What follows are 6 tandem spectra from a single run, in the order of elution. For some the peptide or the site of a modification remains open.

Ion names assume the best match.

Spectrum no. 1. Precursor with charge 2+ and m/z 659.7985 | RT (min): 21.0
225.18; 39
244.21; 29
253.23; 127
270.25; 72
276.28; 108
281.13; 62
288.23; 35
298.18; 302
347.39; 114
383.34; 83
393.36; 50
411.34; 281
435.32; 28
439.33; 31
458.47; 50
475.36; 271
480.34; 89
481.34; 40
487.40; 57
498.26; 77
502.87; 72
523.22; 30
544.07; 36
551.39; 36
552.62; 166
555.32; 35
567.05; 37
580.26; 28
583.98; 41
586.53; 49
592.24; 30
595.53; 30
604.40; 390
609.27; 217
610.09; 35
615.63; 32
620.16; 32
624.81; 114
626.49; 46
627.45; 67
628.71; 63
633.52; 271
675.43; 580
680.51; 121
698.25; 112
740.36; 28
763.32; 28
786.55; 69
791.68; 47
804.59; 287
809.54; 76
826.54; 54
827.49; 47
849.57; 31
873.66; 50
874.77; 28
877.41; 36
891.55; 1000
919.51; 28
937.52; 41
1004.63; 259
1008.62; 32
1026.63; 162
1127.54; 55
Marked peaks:
mz,ion
276.28,y2 +TR
347.39,y3 +A
475.36,y4 +Q
604.40,y5 +E
675.43,y6 +A
804.59,y7 +E
891.55,y8 +S
1004.63,y9 +L
502.87,y9 2+
786.55,y7-H2O
298.18,b2-NH3
411.34,b3-NH3
498.26,b4-NH3
627.45,b5-NH3
826.54,b7-H2O
1026.63,b9-NH3
1127.54,b10-NH3
487.40,a4
Peptide: QE[+57.0215]LSEAEQATR, 0.55; alternatively [+57.0215]-QELSEAEQATR, 0.20; alternatively another sequence or form, 0.25

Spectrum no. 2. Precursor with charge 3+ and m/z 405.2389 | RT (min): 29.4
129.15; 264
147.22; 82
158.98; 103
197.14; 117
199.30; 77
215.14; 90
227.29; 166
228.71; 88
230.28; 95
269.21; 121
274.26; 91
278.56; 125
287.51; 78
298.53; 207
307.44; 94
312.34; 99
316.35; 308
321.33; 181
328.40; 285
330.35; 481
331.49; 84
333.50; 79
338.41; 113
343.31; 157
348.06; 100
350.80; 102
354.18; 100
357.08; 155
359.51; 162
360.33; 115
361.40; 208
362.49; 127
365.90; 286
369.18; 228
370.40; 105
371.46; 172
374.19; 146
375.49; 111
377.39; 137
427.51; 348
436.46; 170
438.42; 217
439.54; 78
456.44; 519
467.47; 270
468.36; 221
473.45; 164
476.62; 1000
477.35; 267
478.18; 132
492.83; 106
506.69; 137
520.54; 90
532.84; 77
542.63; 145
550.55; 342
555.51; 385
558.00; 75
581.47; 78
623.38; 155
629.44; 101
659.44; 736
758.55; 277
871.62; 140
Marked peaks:
mz,ion
147.22,y1 +K
473.45,y4 +LGR
659.44,y5 +E[+57.0215]
330.35,y5 2+
365.90,y6 2+ +A
555.51,b5
278.56,b5 2+
456.44,b8 2+ +E[+57.0215]LG
230.28,a2
343.31,a3 or y3-NH3
371.46,b6 2+ or b3
Peptide: EKLIAE[+57.0215]LGRK, 0.80; alternatively KIAELERQVK, 0.05; alternatively another sequence or form, 0.15

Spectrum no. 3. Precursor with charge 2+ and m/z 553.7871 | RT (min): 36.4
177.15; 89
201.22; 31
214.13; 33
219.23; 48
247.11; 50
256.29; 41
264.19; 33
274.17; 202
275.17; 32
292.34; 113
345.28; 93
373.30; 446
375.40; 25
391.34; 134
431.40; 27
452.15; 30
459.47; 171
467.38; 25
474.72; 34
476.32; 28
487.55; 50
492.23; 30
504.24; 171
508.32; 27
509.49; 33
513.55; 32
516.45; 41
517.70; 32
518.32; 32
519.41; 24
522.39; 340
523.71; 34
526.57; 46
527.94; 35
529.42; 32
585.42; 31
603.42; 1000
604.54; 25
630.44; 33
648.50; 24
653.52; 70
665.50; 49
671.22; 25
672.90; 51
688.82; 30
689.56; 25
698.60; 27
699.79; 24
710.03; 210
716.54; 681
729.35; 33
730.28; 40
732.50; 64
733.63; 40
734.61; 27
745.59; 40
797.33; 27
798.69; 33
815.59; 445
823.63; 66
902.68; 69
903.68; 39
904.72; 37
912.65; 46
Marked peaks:
mz,ion
459.47,y4
603.42,y6 +GS
716.54,y7 +L
815.59,y8 +V
902.68,y9 +S
292.34,b2 +[+57.0215]-FS
391.34,b3 +V
504.24,b4 +L
648.50,b6 +GS
529.42,y5-NH3
585.42,y6-H2O
698.60,y7-H2O
274.17,b2-H2O
373.30,b3-H2O
630.44,b6-H2O
177.15,a1
264.19,a2
476.32,a4
604.54,y6 isotope
903.68,y9 isotope
Peptide: [+57.0215]-FSVLGSGLNR, 0.85; alternatively another sequence or form, 0.15
Formula: C48H79N15O15; Backbone bonds with an ion: 5 of 9

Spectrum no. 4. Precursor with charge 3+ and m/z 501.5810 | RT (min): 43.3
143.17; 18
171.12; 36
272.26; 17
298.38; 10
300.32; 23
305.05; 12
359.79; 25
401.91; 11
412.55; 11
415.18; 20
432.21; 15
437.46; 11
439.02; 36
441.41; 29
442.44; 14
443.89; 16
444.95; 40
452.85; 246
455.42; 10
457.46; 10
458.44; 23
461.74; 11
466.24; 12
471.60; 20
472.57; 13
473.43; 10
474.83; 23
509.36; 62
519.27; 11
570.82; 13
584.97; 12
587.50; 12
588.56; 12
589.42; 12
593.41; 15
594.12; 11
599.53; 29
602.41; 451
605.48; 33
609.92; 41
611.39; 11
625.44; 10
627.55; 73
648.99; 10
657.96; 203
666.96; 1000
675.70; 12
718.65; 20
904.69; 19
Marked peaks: none made
Peptide: not identified

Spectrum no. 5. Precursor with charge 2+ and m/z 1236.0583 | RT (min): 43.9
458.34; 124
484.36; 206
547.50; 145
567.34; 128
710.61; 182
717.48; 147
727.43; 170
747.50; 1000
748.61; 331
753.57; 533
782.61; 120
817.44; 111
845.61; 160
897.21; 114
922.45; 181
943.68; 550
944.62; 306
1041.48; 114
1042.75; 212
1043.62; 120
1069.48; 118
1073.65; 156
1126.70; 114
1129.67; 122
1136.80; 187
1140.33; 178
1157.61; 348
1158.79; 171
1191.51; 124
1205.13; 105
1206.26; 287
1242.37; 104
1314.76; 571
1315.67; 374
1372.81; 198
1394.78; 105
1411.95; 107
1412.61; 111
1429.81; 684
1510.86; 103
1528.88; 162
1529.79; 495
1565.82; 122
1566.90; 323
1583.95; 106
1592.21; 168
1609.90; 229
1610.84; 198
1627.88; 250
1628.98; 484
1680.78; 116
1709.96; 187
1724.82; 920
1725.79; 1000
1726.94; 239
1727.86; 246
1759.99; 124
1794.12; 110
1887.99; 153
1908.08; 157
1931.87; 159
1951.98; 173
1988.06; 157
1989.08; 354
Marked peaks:
mz,ion
747.50,y6
1314.76,y11
1429.81,y12 +D
1528.88,y13 +V
1627.88,y14 +V
1726.94,y15 +V
1988.06,y17 +TC[+57.0215]
484.36,b4
943.68,b8
1042.75,b9 +V
1157.61,b10 +D
1609.90,b14
1724.82,b15 +D
845.61,y7-NH3
1510.86,y13-H2O
1709.96,y15-NH3
567.34,b5-H2O
727.43,b6-H2O
717.48,a6
1129.67,a10
748.61,y6 isotope
944.62,b8 isotope
1043.62,b9 isotope
1158.79,b10 isotope
1315.67,y11 isotope
1725.79,b15 isotope
1727.86,y15 isotope
Peptide: [+57.0215]-TPEVTC[+57.0215]VVVDVSHEDPEVQFK, 0.20; alternatively TPE[+57.0215]VTC[+57.0215]VVVDVSHEDPEVQFK, 0.15; alternatively another sequence or form, 0.65

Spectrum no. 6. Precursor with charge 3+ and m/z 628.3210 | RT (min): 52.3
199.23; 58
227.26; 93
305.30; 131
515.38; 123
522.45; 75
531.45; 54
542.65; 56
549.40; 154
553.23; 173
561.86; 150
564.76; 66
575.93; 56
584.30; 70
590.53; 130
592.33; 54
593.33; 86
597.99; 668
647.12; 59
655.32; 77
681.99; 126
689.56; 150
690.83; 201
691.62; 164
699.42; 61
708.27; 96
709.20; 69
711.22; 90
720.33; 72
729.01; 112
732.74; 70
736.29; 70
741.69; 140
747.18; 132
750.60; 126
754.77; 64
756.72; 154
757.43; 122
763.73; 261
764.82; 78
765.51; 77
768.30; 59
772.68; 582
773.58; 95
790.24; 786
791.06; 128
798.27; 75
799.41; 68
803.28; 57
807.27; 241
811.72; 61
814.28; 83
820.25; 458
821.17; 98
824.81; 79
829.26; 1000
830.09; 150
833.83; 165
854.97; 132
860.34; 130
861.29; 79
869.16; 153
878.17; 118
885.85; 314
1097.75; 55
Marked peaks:
mz,ion
305.30,y3 +SAK
590.53,y6 +IGD
689.56,y7 +V
1097.75,y11
549.40,y11 2+
690.83,y14 2+ +AVL
772.68,y15 2+ +Y
829.26,y16 2+ +I
885.85,y17 2+ +L
227.26,b2 +LL
597.99,b11 2+
732.74,b14 2+ +VIG
790.24,b15 2+ +D
833.83,b16 2+ +S
869.16,b17 2+ +A
681.99,y14-H2O 2+
763.73,y15-H2O 2+
820.25,y16-H2O 2+
860.34,b17-H2O 2+
199.23,a2
Peptide: LLIYAVLPTGDVIGDSAK and a potassium ion in place of a proton (+37.956 Da), position not fixed by the fragments, 0.90

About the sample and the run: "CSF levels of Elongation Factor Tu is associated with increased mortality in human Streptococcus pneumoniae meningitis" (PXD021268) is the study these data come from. Material from Homo sapiens was analysed. Sample conditions: material: cerebrospinal fluid; clinical group: pneumococcal meningitis; time: hospital admission, before antibiotics. Digestion protease: trypsin. Instrument: LTQ Orbitrap; fragmentation: CID. The fragment scans are low resolution (about ±0.5 m/z).